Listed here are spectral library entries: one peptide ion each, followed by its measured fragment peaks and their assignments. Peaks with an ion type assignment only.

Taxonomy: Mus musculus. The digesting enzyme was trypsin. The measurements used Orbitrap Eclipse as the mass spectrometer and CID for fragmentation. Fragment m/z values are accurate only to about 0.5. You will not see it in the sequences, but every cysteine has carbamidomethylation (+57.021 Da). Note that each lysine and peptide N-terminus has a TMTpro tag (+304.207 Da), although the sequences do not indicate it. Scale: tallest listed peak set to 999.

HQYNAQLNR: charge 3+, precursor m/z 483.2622
[175.15, 145] [y1];[285.76, 819] [b2^2];[289.24, 117] [y2];[367.17, 505] [b3^2];[402.27, 273] [y3];
[424.42, 736] [b4^2];[442.33, 999] [b1];[443.40, 160] [b1 isotope];[477.32, 607] [precursor-H2O^3];[530.30, 266] [y4];
[570.36, 102] [b2];[601.53, 526] [y5];[715.53, 639] [y6];[878.62, 250] [y7]
Match probability: 99%

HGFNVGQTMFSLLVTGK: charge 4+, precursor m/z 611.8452
[451.46, 263] [y1];[452.54, 19] [y1 isotope];[508.55, 634] [y2];[573.62, 39] [b8^2];[638.92, 27] [b9^2];
[646.58, 999] [b3];[690.58, 23] [y4-H2O];[708.52, 68] [y4];[712.51, 53] [b10^2];[747.00, 91] [b11-H2O^2];
[812.51, 310] [b12^2];[869.14, 518] [b13^2];[918.61, 169] [b14^2]
Match probability: 99%

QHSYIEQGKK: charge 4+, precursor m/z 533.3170
[329.27, 431] [b3^2];[410.90, 441] [b4^2];[433.26, 156] [b1 or y1-H2O];[467.49, 586] [b5^2];[470.94, 556] [y3^2];
[570.53, 161] [b2];[595.90, 151] [b7^2];[599.62, 944] [y5^2];[656.06, 659] [y6^2];[657.48, 999] [b3];
[737.76, 520] [y7^2]
Match probability: 95%

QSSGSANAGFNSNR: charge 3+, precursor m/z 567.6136
[289.18, 35] [y2];[376.28, 142] [y3];[383.33, 52] [y7^2];[433.37, 44] [b1];[440.39, 80] [y8^2];
[468.83, 124] [b7^2];[475.91, 50] [y9^2];[490.46, 207] [y4];[504.42, 999] [b8^2];[532.65, 377] [b9^2];
[606.30, 133] [b10^2];[637.45, 137] [y5];[694.41, 575] [y6];[695.32, 65] [y6 isotope];[733.49, 56] [b5-H2O];
[751.50, 56] [b5];[765.41, 115] [y7];[822.59, 65] [b6];[879.64, 191] [y8];[936.63, 36] [b7]
Match probability: 99%